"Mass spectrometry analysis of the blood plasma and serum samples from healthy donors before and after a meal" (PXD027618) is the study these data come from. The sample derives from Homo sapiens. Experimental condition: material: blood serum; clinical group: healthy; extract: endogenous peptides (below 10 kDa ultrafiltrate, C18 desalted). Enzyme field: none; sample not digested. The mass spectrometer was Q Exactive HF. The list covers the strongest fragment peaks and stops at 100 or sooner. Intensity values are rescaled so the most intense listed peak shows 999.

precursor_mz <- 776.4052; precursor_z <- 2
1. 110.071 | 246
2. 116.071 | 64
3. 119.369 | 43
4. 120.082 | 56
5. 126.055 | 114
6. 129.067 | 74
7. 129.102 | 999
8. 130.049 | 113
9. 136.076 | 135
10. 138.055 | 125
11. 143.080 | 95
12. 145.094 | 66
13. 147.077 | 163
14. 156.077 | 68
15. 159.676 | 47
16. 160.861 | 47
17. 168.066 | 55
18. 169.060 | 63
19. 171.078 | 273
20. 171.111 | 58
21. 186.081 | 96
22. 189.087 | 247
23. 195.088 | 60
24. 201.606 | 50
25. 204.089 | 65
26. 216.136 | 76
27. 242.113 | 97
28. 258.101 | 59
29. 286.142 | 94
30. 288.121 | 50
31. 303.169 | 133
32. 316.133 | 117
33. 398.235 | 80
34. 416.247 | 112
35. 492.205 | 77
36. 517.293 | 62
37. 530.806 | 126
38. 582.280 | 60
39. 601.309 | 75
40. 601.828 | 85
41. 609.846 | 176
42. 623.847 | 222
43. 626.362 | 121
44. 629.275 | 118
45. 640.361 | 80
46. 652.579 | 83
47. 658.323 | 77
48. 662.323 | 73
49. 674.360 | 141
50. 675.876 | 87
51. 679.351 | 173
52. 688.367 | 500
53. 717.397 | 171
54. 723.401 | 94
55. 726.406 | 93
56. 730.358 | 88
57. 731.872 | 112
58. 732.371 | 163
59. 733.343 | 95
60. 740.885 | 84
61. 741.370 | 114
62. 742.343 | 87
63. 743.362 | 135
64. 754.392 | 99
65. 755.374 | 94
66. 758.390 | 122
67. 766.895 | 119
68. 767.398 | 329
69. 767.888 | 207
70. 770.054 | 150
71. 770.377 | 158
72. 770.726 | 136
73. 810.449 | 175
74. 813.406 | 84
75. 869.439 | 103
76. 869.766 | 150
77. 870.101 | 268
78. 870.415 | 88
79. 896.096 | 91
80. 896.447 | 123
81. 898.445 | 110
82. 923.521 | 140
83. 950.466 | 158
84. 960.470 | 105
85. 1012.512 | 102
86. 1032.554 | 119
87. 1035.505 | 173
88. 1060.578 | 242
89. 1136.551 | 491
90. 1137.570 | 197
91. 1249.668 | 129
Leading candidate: SSKITHRIHWESA
Assignment confidence: very high
Modifications: none | Molecular formula: C68H106N22O20 | Precursor mass error: +0.3 ppm | From protein: Complement C3 (C3, P01024) | Protein positions: 1304-1316 | Species: Homo sapiens | Order taken from the database: S1-K3
Explained peaks: 688.367 b11^2+ | 1136.551 y9 | 767.398 precursor-18^2+ | 110.071 immonium H | 1060.578 b9 | 623.847 b10^2+ | 767.888 precursor-17^2+ | 810.449 b7 | 679.351 b11-18^2+ | 1035.505 y8 | 147.077 a2 | 732.371 b12^2+ iso1 | 923.521 b8 | 303.169 b3 | 1249.668 y10 | 530.806 b9^2+ | 629.275 y5 | 731.872 b12^2+ | 416.247 b4 | 898.445 y7 | 286.142 b3-17 | 742.343 y6 | 398.235 b4-18 | 492.205 y4 | 517.293 b5 | 288.121 y3-18